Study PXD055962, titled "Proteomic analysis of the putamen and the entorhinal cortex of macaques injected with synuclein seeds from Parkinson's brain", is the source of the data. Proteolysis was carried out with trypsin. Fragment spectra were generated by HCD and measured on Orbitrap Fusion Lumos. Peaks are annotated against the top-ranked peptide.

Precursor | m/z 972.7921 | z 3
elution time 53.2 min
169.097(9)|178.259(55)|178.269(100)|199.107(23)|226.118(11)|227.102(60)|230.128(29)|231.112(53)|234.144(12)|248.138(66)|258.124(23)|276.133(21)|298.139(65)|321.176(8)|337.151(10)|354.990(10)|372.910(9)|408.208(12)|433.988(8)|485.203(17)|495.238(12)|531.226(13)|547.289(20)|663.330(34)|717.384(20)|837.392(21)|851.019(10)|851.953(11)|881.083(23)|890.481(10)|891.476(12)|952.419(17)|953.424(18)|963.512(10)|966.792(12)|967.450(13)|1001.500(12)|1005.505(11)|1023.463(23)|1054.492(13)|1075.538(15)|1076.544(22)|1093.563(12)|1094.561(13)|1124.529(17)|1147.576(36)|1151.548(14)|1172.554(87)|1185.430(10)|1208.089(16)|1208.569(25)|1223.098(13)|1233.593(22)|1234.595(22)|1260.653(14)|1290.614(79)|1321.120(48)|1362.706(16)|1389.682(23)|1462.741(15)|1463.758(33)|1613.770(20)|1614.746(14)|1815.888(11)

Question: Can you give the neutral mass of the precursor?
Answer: 2915.354 Da, where the mass equals 3 times (m/z − 1.00728).

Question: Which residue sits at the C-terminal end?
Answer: That is lysine (K).

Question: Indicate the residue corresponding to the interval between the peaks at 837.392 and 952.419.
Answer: The gap amounts to 115.027; the matching residue is aspartate (D) at residue mass 115.027.

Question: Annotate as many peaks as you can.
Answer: 234.144 = y2; 321.176 = y3; 408.208 = y4; 495.238 = y5; 663.330 = y7; 837.392 = y9; 952.419 = y10; 1023.463 = y11; 1233.593 = y13; 1290.614 = y14; 1389.682 = y15; 1613.770 = y17; 1172.554 = y24++; 1321.120 = y27++; 881.083 = y27+++; 276.133 = b2; 258.124 = b2-H2O; 485.203 = b4-NH3; 248.138 = a2; 966.792 = prec-H2O+++; 298.139 = int PEA; 953.424 = y10 isotope; 1234.595 = y13 isotope

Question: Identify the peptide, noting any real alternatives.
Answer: {"QFPEAPSC[+57.0215]SVSISHVGPIADSSPASSSSK": "confident"}